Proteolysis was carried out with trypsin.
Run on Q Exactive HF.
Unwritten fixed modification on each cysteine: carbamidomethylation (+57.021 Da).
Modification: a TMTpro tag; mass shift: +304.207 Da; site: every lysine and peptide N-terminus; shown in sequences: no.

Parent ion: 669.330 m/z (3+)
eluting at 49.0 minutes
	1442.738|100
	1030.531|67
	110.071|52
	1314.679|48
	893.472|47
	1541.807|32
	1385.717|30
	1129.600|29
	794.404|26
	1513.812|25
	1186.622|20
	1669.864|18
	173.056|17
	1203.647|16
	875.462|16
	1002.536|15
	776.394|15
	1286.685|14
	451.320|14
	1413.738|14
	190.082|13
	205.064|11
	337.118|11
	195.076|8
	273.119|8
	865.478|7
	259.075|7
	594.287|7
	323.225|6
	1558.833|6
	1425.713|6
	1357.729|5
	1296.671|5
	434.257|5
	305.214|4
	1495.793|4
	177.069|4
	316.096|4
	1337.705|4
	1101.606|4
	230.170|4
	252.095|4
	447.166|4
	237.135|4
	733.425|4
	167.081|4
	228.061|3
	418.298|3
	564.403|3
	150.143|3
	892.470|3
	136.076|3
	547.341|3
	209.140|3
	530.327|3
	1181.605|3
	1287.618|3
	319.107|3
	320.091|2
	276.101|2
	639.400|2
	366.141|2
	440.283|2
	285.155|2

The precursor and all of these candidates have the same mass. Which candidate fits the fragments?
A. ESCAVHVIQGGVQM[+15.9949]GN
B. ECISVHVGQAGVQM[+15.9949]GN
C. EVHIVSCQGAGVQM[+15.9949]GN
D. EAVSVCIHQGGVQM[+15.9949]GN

Answer: B (ECISVHVGQAGVQM[+15.9949]GN).

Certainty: very strong
Annotation: immonium H 110.07, y2-NH3 173.06, int(M[+15.9949]G-CO) 177.07, y2 190.08, int(M[+15.9949]G) 205.06, int(VH-CO) 209.14, int(VH) 237.14, y3-CH4SO 273.12, int(QM[+15.9949]) 276.10, int(VGQ) 285.16, intact tag 305.21, y3-H2O 319.11, y3-NH3 320.09, y3 337.12, b1 434.26, y4-H2O 447.17, b2 594.29, b4-H2O 776.39, b4 794.40, a5 865.48, b5-H2O 875.46, b5 893.47, a6 1002.54, b6 1030.53, a7 1101.61, b7 1129.60, b8 1186.62, a9 1286.69, b9-H2O 1296.67, b9 1314.68, a10 1357.73, b10 1385.72, b11-NH3 1425.71, b11 1442.74, a12 1513.81, b12 1541.81, b13 1669.86